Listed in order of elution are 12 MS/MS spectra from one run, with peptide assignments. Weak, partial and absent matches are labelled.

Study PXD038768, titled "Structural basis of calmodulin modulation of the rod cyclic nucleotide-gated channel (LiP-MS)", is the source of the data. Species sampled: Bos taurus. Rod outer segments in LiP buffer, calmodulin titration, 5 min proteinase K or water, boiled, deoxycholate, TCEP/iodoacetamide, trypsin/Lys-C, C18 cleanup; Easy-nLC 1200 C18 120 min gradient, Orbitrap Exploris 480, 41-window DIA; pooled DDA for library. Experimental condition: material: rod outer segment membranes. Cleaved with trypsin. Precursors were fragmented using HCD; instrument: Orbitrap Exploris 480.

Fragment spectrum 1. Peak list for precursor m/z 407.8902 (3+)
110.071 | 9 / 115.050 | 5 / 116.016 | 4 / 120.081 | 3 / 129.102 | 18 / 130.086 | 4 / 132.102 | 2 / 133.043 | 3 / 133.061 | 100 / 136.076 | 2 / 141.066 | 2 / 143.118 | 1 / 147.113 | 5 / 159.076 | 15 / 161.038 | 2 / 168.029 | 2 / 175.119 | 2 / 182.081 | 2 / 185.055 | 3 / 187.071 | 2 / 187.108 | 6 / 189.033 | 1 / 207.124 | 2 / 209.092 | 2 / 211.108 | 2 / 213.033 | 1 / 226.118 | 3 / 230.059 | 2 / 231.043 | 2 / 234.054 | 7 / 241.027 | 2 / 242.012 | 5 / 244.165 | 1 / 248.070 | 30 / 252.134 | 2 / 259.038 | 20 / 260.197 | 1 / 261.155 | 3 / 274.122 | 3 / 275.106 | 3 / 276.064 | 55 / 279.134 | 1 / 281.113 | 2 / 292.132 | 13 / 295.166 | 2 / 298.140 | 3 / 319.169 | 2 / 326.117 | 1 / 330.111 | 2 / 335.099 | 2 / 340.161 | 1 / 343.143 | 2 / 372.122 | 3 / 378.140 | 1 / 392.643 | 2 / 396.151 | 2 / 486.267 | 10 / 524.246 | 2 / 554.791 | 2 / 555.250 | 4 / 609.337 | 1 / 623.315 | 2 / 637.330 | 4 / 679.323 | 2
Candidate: LKEEHVPQNK
ID confidence: likely
Lower-ranked matches: none close
Measured neutral mass: 1220.649 Da
Matched peaks: {"y1 +K": 147.113, "y2 +N": 261.155, "y4 +PQ": 486.267, "y9(2+)": 554.791, "b5": 637.330, "b5(2+)": 319.169, "y1-H2O": 129.102, "y1-NH3": 130.086, "a5": 609.337, "immonium H": 110.071}

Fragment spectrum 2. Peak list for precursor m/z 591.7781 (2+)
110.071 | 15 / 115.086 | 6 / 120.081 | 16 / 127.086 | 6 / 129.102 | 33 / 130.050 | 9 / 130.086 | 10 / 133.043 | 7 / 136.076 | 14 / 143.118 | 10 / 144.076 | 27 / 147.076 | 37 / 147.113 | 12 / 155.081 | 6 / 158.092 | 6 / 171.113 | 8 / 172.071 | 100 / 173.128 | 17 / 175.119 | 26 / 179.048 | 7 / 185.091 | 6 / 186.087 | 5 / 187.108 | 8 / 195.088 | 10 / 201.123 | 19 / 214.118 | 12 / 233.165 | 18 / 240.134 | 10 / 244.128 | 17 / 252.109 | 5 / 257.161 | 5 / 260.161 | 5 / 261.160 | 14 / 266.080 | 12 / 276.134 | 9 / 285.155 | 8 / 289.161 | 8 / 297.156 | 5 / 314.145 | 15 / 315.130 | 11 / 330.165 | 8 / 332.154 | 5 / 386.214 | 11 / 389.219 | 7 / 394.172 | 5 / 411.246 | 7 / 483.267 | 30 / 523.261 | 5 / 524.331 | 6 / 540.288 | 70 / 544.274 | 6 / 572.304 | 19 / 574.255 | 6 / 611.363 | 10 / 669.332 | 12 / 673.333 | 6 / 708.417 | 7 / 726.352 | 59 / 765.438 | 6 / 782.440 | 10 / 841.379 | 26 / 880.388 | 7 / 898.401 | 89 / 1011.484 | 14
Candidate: [Carbamidomethyl]-GGLGDGEGPPGGR
ID confidence: likely
Lower-ranked matches: none close
Measured neutral mass: 1181.542 Da
Matched peaks: {"y1 +R": 175.119, "y3 +GG": 289.161, "y4 +P": 386.214, "y5 +P": 483.267, "y6 +G": 540.288, "y7 +E": 669.332, "y8 +G": 726.352, "y9 +D": 841.379, "y10 +G": 898.401, "y11 +L": 1011.484, "b2 +[Carbamidomethyl]-GG": 172.071, "b3 +L": 285.155, "y1-NH3": 158.092, "y6-NH3": 523.261, "y10-H2O": 880.388, "a2": 144.076, "a3": 257.161, "GP-CO internal": 127.086, "GL-CO internal": 143.118, "GP internal": 155.081, "GL internal": 171.113}

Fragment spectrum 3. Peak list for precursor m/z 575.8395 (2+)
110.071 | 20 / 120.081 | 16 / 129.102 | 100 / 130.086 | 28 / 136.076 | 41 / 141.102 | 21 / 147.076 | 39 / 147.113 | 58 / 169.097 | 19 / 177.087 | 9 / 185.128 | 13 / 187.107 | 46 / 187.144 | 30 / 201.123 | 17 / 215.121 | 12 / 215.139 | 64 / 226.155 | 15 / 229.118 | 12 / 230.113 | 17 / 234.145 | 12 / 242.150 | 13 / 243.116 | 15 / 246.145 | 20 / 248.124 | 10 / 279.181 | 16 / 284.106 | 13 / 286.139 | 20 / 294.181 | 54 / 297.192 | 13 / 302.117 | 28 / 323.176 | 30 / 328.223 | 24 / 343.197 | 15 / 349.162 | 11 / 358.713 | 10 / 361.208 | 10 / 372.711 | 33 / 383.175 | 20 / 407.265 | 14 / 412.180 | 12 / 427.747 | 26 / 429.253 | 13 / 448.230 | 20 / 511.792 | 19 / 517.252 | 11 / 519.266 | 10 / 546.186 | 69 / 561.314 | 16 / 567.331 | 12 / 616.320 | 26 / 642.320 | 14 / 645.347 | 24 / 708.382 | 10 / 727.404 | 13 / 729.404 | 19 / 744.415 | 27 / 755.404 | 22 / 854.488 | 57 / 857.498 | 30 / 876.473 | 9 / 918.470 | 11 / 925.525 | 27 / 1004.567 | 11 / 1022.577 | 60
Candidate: KPAPNHVIFK
ID confidence: confident
Lower-ranked matches: none close
PTMs: none | Chemical formula: C55H87N15O12 | Share of listed intensity explained: 52% | Taxon: Bos taurus | Measured neutral mass: 1149.664 Da
Matched peaks: {"y1 +K": 147.113, "y2 +F": 294.181, "y3 +I": 407.265, "y7": 854.488, "y7(2+)": 427.747, "y8 +A": 925.525, "y9 +P": 1022.577, "y9(2+)": 511.792, "b2 +KP": 226.155, "b3 +A": 297.192, "b6 +PNH": 645.347, "b6(2+)": 323.176, "b7 +V": 744.415, "b7(2+)": 372.711, "b8 +I": 857.498, "b8(2+)": 429.253, "b9 +F": 1004.567, "y1-H2O": 129.102, "y1-NH3": 130.086, "b3-H2O": 279.181, "precursor-NH3(2+)": 567.331, "PNH internal": 349.162, "PNHV internal": 448.230, "PAPNH internal": 517.252, "PNHVI internal": 561.314, "PAPNHV internal": 616.320, "PNHVIF internal": 708.382, "immonium H": 110.071, "immonium F": 120.081}

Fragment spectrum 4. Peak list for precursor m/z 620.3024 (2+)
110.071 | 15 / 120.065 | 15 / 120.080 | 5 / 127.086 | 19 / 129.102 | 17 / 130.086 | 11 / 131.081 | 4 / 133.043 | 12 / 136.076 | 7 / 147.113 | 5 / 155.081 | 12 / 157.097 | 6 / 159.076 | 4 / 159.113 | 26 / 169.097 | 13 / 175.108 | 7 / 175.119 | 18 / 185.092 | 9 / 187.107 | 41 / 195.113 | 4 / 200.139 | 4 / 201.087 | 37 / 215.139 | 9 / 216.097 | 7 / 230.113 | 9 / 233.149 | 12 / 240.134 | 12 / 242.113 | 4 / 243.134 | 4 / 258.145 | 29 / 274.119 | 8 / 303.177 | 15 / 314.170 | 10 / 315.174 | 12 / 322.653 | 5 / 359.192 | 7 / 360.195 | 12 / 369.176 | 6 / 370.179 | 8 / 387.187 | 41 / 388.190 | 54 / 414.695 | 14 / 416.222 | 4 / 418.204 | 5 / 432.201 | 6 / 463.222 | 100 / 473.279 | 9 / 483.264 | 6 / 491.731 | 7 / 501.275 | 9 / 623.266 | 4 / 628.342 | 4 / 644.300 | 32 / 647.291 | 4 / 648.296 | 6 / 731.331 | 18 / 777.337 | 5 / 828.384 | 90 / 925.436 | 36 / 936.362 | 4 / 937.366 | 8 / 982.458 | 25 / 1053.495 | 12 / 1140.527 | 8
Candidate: VSAGPPSPEDAGR
ID confidence: confident
Lower-ranked matches: none close
PTMs: none | Chemical formula: C51H82N16O20 | Share of listed intensity explained: 59% | Taxon: Bos taurus | Measured neutral mass: 1238.590 Da
Matched peaks: {"y1 +R": 175.119, "y3 +AG": 303.177, "y4 +D": 418.204, "y6 +PE": 644.300, "y6(2+)": 322.653, "y7 +S": 731.331, "y8 +P": 828.384, "y8(2+)": 414.695, "y9 +P": 925.436, "y9(2+)": 463.222, "y10 +G": 982.458, "y10(2+)": 491.731, "y11 +A": 1053.495, "y12 +S": 1140.527, "b2 +VS": 187.107, "b3 +A": 258.145, "b2-H2O": 169.097, "b3-H2O": 240.134, "a2": 159.113, "GP-CO internal": 127.086, "SA-CO internal": 131.081, "GP internal": 155.081, "PS-CO internal": 157.097, "SA internal": 159.076, "PS internal": 185.092, "PP internal": 195.113, "SAG internal": 216.097, "PPSPED internal": 623.266}

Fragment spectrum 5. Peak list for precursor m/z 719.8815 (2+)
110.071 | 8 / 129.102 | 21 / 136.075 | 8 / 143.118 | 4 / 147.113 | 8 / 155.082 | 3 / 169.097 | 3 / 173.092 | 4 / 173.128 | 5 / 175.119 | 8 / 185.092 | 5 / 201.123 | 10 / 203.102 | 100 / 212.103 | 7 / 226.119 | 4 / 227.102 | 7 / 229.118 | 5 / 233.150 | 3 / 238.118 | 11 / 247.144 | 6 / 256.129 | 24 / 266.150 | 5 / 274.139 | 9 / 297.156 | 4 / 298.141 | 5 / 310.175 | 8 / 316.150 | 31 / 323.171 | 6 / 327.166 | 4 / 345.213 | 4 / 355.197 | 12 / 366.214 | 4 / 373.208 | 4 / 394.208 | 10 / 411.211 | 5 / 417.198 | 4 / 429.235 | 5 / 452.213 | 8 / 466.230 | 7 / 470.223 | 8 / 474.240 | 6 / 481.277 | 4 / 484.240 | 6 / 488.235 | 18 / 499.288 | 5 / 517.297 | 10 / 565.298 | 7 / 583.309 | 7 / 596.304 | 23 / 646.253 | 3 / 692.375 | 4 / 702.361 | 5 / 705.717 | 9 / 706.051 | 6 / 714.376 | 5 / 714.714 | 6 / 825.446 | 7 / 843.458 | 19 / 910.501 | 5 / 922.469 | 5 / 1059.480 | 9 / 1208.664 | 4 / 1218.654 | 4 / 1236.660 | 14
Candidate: KSTTVPGTAPPAGAPS
ID confidence: probable
Lower-ranked matches: none close
PTMs: none | Chemical formula: C62H103N17O22 | Share of listed intensity explained: 48% | Taxon: Bos taurus | Measured neutral mass: 1437.748 Da
Matched peaks: {"y2 +PS": 203.102, "y3 +A": 274.139, "y7": 596.304, "y11": 922.469, "b5": 517.297, "b9": 843.458, "b13(2+)": 583.309, "b14 +A": 1236.660, "y2-H2O": 185.092, "y3-H2O": 256.129, "b5-H2O": 499.288, "b9-H2O": 825.446, "b14-H2O": 1218.654, "a14": 1208.664, "PAG internal": 226.119, "APP internal": 266.150, "PAGA internal": 297.156, "PPAG internal": 323.171, "PGTA internal": 327.166, "TVPG internal": 355.197, "PPAGA internal": 394.208}

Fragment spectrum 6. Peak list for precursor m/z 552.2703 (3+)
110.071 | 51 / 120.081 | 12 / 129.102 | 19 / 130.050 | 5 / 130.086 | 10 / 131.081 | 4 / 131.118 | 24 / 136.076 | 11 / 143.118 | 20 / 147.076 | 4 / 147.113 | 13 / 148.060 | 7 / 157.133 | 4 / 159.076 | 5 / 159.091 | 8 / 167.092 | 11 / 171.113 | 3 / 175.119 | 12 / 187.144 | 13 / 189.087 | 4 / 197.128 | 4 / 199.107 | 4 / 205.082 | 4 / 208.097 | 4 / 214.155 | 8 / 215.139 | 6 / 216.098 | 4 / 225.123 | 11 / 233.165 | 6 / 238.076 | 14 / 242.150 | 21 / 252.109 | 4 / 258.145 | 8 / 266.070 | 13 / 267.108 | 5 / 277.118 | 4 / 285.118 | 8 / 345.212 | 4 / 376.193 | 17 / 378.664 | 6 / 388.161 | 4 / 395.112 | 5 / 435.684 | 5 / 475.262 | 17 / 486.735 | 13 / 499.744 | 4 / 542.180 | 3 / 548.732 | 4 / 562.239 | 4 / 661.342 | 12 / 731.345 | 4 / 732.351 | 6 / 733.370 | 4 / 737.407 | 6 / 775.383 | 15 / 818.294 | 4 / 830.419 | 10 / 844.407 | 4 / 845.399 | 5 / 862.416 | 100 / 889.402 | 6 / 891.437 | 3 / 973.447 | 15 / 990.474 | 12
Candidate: HNFYH[Carbamidomethyl]NPELTPTK
ID confidence: likely
Lower-ranked matches: none close
Measured neutral mass: 1653.789 Da
Matched peaks: {"y1 +K": 147.113, "y3 +PT": 345.212, "b2 +HN": 252.109, "b4 +FY": 562.239, "b5(2+) +H[Carbamidomethyl]": 378.664, "b6(2+) +N": 435.684, "b8(2+) +PE": 548.732, "y1-H2O": 129.102, "y1-NH3": 130.086, "immonium H": 110.071, "immonium F": 120.081, "immonium Y": 136.076}

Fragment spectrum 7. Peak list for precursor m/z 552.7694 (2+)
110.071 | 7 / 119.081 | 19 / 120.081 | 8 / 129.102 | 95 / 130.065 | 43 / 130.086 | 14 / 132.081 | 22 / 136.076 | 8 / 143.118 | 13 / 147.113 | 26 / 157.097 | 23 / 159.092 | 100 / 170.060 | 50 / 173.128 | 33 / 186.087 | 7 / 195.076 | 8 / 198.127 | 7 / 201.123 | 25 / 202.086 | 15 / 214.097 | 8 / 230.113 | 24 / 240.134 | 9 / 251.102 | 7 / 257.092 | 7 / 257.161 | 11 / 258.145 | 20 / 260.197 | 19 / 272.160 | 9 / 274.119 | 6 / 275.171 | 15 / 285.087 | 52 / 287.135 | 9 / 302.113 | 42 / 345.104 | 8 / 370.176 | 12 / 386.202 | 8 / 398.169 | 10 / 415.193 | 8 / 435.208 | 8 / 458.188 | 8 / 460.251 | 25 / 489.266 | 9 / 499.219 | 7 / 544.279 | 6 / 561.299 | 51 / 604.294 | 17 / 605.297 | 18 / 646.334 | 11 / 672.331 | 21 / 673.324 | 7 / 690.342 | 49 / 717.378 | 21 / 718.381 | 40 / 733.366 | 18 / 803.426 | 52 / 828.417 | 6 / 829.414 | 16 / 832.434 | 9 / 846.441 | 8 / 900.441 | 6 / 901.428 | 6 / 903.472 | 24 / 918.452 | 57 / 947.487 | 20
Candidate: WDIETGQQK
ID confidence: confident
Lower-ranked matches: none close
PTMs: none | Chemical formula: C48H73N13O17 | Share of listed intensity explained: 47% | Taxon: Bos taurus | Measured neutral mass: 1103.524 Da
Matched peaks: {"y1 +K": 147.113, "y2 +Q": 275.171, "y4 +GQ": 460.251, "y5 +T": 561.299, "y6 +E": 690.342, "y7 +I": 803.426, "y8 +D": 918.452, "b2 +WD": 302.113, "b3 +I": 415.193, "y1-H2O": 129.102, "y1-NH3": 130.086, "y2-H2O": 257.161, "y2-NH3": 258.145, "y3-NH3": 386.202, "y6-H2O": 672.331, "y8-H2O": 900.441, "y8-NH3": 901.428, "a2": 274.119, "TGQ internal": 287.135, "immonium W": 159.092}

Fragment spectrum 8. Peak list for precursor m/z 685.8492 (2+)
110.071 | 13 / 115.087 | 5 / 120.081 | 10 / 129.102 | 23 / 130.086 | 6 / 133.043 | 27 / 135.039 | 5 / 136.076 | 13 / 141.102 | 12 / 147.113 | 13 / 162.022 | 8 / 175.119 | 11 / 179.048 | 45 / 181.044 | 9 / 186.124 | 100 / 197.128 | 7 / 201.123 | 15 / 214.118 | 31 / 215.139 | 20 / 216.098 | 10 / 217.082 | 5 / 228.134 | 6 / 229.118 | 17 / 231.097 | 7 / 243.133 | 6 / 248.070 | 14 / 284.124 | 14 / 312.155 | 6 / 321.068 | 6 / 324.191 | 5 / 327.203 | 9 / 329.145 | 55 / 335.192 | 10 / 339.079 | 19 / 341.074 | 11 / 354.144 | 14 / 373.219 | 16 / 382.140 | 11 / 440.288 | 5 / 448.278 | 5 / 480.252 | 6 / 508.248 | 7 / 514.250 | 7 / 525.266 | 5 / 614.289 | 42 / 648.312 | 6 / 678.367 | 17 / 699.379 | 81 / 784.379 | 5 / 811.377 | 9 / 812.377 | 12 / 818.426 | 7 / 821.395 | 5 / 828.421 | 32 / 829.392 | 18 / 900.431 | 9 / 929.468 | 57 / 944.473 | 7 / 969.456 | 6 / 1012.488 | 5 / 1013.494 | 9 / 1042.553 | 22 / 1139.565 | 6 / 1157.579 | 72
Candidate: [Carbamidomethyl]-GVDLTEPTQPTR
ID confidence: possible
Lower-ranked matches: none close
Measured neutral mass: 1369.684 Da
Matched peaks: {"y1 +R": 175.119, "y3 +PT": 373.219, "y6 +PTQ": 699.379, "y7 +E": 828.421, "y8 +T": 929.468, "y9 +L": 1042.553, "y10 +D": 1157.579, "b2 +[Carbamidomethyl]-GV": 214.118, "b3 +D": 329.145, "y10-H2O": 1139.565, "b5-H2O": 525.266, "a2": 186.124, "LT-H2O internal": 197.128, "DL-CO internal": 201.123, "LT internal": 215.139, "DL internal": 229.118, "TE internal": 231.097}

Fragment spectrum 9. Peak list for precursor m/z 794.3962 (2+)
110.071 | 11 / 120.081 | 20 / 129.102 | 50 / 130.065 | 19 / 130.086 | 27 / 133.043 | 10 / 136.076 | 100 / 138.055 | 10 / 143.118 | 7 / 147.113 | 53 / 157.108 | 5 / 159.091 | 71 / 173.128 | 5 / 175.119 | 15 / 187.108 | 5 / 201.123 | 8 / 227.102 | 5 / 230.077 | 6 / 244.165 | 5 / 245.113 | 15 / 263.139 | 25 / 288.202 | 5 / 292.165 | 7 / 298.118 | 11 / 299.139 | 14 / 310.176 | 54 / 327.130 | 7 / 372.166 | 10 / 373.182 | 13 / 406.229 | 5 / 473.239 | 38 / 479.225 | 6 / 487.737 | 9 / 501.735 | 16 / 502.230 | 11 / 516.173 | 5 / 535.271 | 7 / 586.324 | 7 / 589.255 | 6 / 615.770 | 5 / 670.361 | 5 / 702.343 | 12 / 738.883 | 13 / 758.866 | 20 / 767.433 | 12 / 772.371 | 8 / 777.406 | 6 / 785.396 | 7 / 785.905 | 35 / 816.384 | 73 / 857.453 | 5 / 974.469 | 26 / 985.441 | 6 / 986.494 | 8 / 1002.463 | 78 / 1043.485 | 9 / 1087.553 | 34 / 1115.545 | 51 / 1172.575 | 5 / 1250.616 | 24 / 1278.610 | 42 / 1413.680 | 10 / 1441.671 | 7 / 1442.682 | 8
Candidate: RTDESLNWIYYK
ID confidence: confident
Lower-ranked matches: none close
PTMs: none | Chemical formula: C73H106N18O22 | Share of listed intensity explained: 70% | Taxon: Bos taurus | Measured neutral mass: 1586.778 Da
Matched peaks: {"y1 +K": 147.113, "y2 +Y": 310.176, "y3 +Y": 473.239, "y4 +I": 586.324, "b3 +RTD": 373.182, "b4 +E": 502.230, "b5 +S": 589.255, "b6 +L": 702.343, "b7 +N": 816.384, "b8 +W": 1002.463, "b8(2+)": 501.735, "b9 +I": 1115.545, "b10 +Y": 1278.610, "b11 +Y": 1441.671, "y1-H2O": 129.102, "y1-NH3": 130.086, "y2-H2O": 292.165, "y8-NH3(2+)": 535.271, "b8-NH3": 985.441, "a8": 974.469, "a9": 1087.553, "a10": 1250.616, "a11": 1413.680, "SL-CO internal": 173.128, "SL internal": 201.123, "immonium Y": 136.076, "immonium W": 159.091, "b11 13C": 1442.682}

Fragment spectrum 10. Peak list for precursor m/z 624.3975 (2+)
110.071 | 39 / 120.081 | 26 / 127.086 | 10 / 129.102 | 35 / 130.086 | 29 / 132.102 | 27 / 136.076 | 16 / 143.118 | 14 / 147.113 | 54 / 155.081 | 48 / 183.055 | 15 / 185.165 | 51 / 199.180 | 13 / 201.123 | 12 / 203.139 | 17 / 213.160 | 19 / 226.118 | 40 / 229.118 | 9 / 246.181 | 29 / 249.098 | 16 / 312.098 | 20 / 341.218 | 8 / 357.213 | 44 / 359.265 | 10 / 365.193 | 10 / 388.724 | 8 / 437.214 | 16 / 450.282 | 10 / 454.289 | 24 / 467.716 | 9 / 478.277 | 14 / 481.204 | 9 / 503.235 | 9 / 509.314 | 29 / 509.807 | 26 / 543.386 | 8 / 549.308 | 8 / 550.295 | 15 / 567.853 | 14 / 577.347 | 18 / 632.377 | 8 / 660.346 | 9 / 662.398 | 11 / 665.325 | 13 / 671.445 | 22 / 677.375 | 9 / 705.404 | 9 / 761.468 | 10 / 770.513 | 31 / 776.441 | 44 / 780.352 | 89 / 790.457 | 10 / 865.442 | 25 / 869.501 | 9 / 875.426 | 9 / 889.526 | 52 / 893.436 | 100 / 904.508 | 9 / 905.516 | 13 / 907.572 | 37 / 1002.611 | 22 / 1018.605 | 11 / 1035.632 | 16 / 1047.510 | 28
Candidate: IVQHVQALLVK
ID confidence: confident
Lower-ranked matches: none close
PTMs: none | Chemical formula: C58H102N16O14 | Share of listed intensity explained: 46% | Taxon: Bos taurus | Measured neutral mass: 1246.780 Da
Matched peaks: {"y1 +K": 147.113, "y2 +V": 246.181, "y3 +L": 359.265, "y5 +AL": 543.386, "y6 +Q": 671.445, "y7 +V": 770.513, "y8 +H": 907.572, "y8(2+)": 454.289, "y9 +Q": 1035.632, "y10(2+) +V": 567.853, "b2 +IV": 213.160, "b3 +Q": 341.218, "b4 +H": 478.277, "b5 +V": 577.347, "b6 +Q": 705.404, "b7 +A": 776.441, "b7(2+)": 388.724, "b8 +L": 889.526, "b9 +L": 1002.611, "y1-H2O": 129.102, "y1-NH3": 130.086, "y9-NH3": 1018.605, "y9-NH3(2+)": 509.807, "a2": 185.165, "a4": 450.282, "VQH internal": 365.193, "immonium H": 110.071}

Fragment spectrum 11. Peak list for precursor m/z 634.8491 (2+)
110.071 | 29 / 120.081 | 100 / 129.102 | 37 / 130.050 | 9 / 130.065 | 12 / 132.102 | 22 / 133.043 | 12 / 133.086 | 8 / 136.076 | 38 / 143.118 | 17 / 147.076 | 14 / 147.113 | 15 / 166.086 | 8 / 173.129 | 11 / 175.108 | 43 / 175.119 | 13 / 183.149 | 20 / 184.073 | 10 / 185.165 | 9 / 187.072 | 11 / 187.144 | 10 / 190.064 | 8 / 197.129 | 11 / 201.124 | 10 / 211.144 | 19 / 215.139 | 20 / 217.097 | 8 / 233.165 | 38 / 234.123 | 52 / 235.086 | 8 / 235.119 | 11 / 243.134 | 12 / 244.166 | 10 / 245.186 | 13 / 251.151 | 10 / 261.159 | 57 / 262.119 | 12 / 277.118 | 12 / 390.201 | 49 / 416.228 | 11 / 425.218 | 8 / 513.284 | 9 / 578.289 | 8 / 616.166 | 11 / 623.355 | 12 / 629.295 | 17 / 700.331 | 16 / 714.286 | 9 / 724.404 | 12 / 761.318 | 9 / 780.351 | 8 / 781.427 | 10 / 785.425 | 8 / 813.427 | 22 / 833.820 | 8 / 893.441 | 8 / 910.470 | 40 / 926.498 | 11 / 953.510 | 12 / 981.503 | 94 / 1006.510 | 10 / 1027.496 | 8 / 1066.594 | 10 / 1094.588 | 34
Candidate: LPAPPFTGEALVG
ID confidence: confident
Lower-ranked matches: none close
PTMs: none | Chemical formula: C60H93N13O17 | Share of listed intensity explained: 35% | Taxon: Bos taurus | Measured neutral mass: 1267.684 Da
Matched peaks: {"y2 +VG": 175.108, "b2 +LP": 211.144, "b6": 623.355, "b7 +T": 724.404, "b8 +G": 781.427, "b9 +E": 910.470, "b10 +A": 981.503, "b11 +L": 1094.588, "a2": 183.149, "a10": 953.510, "a11": 1066.594, "PPFTGE internal": 629.295, "immonium F": 120.081}

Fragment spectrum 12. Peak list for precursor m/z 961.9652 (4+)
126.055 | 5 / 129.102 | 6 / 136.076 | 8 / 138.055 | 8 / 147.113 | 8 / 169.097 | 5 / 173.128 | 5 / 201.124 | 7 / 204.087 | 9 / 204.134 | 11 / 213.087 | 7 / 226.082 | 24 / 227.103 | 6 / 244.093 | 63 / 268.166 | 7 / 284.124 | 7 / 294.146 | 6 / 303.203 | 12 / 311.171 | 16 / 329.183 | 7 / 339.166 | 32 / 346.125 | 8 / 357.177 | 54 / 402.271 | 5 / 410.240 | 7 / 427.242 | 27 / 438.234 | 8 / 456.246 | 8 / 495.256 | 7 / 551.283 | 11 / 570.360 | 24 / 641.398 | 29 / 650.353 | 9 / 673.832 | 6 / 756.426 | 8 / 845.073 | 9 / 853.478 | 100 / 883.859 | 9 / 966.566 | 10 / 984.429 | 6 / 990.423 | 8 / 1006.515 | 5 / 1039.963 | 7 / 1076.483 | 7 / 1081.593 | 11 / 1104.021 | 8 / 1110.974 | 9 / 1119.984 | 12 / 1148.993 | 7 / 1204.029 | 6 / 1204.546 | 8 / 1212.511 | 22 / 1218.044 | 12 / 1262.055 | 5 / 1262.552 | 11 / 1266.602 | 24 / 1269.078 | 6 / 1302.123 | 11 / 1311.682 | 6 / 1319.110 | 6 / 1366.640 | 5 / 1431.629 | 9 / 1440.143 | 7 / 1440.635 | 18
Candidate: ENLVGAEEASLEAPEVSSTEASPVVTEDIPDAPAVVGK and a potassium ion in place of a proton (+37.956 Da), position not fixed by the fragments
ID confidence: possible
Lower-ranked matches: none close
Measured neutral mass: 3843.832 Da
Matched peaks: {"y1 +K": 147.113, "y2 +G": 204.134, "y3 +V": 303.203, "y4 +V": 402.271, "y6 +PA": 570.360, "y7 +A": 641.398, "y8 +D": 756.426, "y9 +P": 853.478, "y9(2+)": 427.242, "y10 +I": 966.566, "y11 +D": 1081.593, "y13 +TE": 1311.682, "y22(2+)": 1104.021, "y25(2+) +PEV": 1266.602, "y26(2+) +A": 1302.123, "y27(2+) +E": 1366.640, "b2 +EN": 244.093, "b3 +L": 357.177, "b4 +V": 456.246, "y1-H2O": 129.102, "b2-H2O": 226.082, "b3-H2O": 339.166, "b4-H2O": 438.234, "b5-H2O": 495.256, "a3": 329.183, "AP internal": 169.097, "SL-CO internal": 173.128, "SL internal": 201.124, "PD internal": 213.087, "PE internal": 227.103, "PAV internal": 268.166, "PDA internal": 284.124, "TED internal": 346.125, "PDAPAV internal": 551.283}